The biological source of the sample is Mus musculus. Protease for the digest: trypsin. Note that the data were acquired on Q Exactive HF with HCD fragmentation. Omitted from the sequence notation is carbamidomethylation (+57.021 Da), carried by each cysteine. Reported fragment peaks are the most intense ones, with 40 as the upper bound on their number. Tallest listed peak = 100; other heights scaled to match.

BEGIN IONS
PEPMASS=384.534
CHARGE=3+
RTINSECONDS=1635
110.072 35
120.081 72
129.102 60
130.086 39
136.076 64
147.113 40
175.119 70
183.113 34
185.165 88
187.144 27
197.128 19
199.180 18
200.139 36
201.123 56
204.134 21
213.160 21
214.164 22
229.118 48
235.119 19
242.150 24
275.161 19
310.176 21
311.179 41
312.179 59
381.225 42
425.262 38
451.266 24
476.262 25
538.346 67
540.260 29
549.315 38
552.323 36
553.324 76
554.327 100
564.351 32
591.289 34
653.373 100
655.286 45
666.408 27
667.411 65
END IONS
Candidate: NLLM[Oxidation]DPAPHK
Match probability: 90%
PTMs: oxidation on M4
Explained intensity: 18%
Backbone bonds with an ion: 3 of 9
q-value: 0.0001
Protein: Microtubule-associated protein 1S (Map1s, Q8C052)
Protein positions: 107-116
Neutral mass: 1150.580 Da
Peak assignments: 147.113 [y1], 381.225 [y3], 549.315 [y5], 275.161 [y5 2+], 129.102 [y1-H2O], 130.086 [y1-NH3], 200.139 [a2], 110.072 [imm. H]